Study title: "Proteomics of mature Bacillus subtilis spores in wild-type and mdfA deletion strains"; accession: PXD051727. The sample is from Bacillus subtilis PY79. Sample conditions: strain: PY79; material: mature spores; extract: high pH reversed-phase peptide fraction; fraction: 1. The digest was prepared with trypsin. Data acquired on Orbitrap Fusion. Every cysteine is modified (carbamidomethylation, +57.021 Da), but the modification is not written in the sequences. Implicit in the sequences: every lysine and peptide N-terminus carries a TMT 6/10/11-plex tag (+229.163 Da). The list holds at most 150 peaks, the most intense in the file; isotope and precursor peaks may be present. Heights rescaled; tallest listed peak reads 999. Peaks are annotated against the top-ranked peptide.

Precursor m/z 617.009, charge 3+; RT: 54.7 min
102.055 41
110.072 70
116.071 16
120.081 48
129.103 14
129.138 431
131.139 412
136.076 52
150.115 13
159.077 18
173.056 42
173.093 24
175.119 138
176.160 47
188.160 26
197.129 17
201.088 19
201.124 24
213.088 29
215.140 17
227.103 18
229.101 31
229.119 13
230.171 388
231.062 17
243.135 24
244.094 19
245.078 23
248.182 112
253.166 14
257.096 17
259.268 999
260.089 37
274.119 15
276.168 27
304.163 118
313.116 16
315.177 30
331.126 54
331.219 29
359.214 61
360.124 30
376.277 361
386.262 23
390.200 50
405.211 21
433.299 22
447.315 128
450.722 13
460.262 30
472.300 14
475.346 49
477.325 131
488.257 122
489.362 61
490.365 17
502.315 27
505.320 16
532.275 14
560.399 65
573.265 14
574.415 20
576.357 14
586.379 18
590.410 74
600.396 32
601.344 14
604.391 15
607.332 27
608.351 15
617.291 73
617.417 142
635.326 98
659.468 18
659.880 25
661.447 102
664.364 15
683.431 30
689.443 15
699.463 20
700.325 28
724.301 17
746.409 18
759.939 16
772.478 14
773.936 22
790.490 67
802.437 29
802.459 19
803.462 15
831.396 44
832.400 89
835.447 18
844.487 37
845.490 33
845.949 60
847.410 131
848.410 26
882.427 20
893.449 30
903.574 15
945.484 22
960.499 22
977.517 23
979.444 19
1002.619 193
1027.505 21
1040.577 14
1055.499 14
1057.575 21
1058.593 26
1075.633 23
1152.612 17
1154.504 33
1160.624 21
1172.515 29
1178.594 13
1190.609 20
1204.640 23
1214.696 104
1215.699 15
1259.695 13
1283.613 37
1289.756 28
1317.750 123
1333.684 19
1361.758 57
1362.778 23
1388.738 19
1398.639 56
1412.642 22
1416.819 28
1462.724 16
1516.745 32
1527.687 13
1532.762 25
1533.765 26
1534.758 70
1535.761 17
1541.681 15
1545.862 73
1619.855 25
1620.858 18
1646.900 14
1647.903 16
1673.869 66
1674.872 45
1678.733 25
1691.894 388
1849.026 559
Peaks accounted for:
y1	175.119
y2	304.163
y4	532.275
y6	1002.619
y8	1214.696
y9	1361.758
b1	359.214
b2	488.257
b3	635.326
b5	847.410
b6	960.499
b7	1317.750
b8	1416.819
b9	1545.862
a1	331.219
a2	460.262
a3	607.332
a7	1289.756
precursor	1849.026
internal DLK	586.379
internal PDLK	683.431
internal LKVE	699.463
immonium E	102.055
immonium F	120.081
cleaved tag	230.171
reporter	129.138
reporter	131.139
b5 isotope	848.410
y8 isotope	1215.699
Match: EEFPDLKVEER, almost certain, 99%
Modifications: only the fixed ones
Chemical formula: C77[13C]8H135N17[15N]2O26
Share of listed intensity explained: 38%
Bond coverage: 9 of 10
Species: Bacillus subtilis
Order taken from the database: P4-D5